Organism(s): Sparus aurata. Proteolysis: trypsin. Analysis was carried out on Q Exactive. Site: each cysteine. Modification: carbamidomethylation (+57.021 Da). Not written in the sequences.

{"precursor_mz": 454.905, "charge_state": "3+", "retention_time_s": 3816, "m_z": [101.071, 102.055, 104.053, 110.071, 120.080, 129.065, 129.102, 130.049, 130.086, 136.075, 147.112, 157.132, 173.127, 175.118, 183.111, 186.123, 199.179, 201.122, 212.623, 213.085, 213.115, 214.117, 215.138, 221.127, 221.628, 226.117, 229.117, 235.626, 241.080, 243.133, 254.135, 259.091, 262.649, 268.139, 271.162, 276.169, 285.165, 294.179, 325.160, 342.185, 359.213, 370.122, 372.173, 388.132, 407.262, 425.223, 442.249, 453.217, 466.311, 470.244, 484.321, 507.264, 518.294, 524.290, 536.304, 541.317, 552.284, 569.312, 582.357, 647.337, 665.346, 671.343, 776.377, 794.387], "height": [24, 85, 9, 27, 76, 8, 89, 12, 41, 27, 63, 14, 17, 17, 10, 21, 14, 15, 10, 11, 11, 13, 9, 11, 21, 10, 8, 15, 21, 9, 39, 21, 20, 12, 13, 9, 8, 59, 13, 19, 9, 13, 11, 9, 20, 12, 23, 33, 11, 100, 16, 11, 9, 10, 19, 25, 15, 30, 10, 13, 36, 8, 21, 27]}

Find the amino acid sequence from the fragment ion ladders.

The precursor at m/z 454.905 with charge 3+ has a neutral mass of 1361.693 Da.

y ions, from the C-terminus, starting at water plus a proton (19.018):
y1 147.112: +128.094 = K
y2 294.179: +147.067 = F
y3 407.262: +113.083 = L/I
y4 536.304: +129.042 = E
y5 665.346: +129.042 = E
y6 794.387: +129.041 = E
Delta mass, final y ion to intact peptide (MH+): 568.31 = residues not identified by this step

b ladder, starting at 1.007 for a proton, read from the N-terminus:
b2 285.165: +284.158 = a gap that could be Q + R
b3 342.185: +57.020 = G
b4 470.244: +128.059 = Q
b5 569.312: +99.068 = V

So far the sequence reads [gap 284.158]GQVEEELFK, with masses in place of the unread parts. Leu and Ile weigh the same, so both are written L.

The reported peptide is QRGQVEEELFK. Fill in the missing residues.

284.158 = QR (calculated 284.160)
Its calculated mass is 1361.694 Da, and the precursor gives 1361.693.

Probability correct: 99%
Explained peaks: 470.244 (b4); 129.102 (y1-18); 102.055 (imm. E); 120.080 (imm. F); 147.112 (y1); 294.179 (y2); 130.086 (y1-17); 665.346 (y5); 453.217 (b4-17); 569.312 (b5); 794.387 (y6); 541.317 (a5); 101.071 (a1); 442.249 (a4); 259.091 (int(EE)); 241.080 (int(EE-18)); 776.377 (y6-18); 407.262 (y3); 342.185 (b3); 536.304 (y4); 552.284 (b5-17); 235.626 (b4^2); 201.122 (int(VE-28)); 325.160 (b3-17); 647.337 (y5-18); 370.122 (int(EEE-18)); 268.139 (b2-17); 372.173 (int(EEL)); 243.133 (int(EL)); 276.169 (y2-18); 388.132 (int(EEE)); 518.294 (y4-18); 215.138 (int(EL-28)); 229.117 (int(VE)); 285.165 (b2)